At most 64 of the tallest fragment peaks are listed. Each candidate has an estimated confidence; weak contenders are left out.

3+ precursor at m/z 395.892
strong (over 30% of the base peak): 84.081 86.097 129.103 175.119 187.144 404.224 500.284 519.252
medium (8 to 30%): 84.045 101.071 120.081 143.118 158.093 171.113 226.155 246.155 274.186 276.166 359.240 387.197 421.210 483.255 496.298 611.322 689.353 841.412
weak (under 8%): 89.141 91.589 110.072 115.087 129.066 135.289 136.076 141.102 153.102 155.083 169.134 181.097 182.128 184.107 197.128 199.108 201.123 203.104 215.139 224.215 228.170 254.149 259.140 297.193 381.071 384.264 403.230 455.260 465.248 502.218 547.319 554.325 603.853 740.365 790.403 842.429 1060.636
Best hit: VKAPTGLDQTR 98%
Monoisotopic mass: 1184.6513 Da
Share of listed intensity explained: 54%
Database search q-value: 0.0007
Measured neutral mass: 1184.654 Da
Residues the ladder does not order: V1-K2, A3-P4
What each peak is: 175.119 y1, 276.166 y2, 404.224 y3, 519.252 y4, 689.353 y6, 790.403 y7, 228.170 b2, 554.325 b6, 158.093 y1-NH3, 259.140 y2-NH3, 387.197 y3-NH3, 141.102 b3-H2O²⁺, 143.118 internal-GL-CO, 171.113 internal-GL, 181.097 internal-PT-H2O, 199.108 internal-PT, 297.193 internal-KAP, 84.045 immonium Q-NH3, 84.081 immonium K-NH3, 86.097 immonium L/I, 101.071 immonium Q

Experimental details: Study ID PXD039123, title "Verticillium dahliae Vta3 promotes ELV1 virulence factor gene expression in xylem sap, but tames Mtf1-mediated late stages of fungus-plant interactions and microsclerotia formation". The biological material was derived from Verticillium dahliae JR2. Recorded for this sample: strain: JR2; material: mycelium; medium: potato dextrose medium; time: 5 days growth; extract: GFP-Trap pull-down eluate. The peptides result from digestion with trypsin. Source instrument: Q Exactive HF. Charge deconvolution was applied to those fragments whose charge was readable.